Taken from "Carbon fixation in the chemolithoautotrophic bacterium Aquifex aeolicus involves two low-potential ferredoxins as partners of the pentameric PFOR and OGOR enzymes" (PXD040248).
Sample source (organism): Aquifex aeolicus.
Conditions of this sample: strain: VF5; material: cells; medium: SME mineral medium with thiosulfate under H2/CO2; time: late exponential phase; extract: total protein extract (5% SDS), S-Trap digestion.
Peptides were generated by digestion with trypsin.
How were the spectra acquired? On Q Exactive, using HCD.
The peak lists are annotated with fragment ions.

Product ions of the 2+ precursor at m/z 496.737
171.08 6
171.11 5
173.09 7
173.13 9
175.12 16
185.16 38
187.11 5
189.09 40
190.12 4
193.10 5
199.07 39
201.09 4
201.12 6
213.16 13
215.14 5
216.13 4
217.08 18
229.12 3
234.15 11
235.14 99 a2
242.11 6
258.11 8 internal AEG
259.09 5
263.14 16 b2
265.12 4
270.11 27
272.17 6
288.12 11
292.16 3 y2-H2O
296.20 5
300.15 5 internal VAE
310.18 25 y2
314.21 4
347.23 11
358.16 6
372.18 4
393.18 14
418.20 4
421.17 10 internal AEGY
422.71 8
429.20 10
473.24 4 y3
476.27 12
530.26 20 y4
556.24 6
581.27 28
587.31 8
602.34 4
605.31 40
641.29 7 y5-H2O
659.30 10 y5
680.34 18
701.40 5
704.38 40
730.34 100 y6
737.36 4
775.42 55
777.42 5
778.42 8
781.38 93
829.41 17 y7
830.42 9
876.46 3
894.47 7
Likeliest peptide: YVAEGYYK, 0.99
Intensity explained: 32%
Bonds covered: 6 of 7
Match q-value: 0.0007
Protein match: Thioredoxin domain-containing protein (aq_1669, O67585)
Position in protein: 143-150
Taxon: Aquifex aeolicus
Stretches of unproven order: Y7-K8
Another precursor seems to contribute: DTAVEELSK, 2+, precursor 496.25. Ions: b2 at 217.08, y2 at 234.15, b3 at 288.12, y3 at 347.23, y4 at 476.27, y5 at 605.31, y6 at 704.38, y7 at 775.42, y8 at 876.46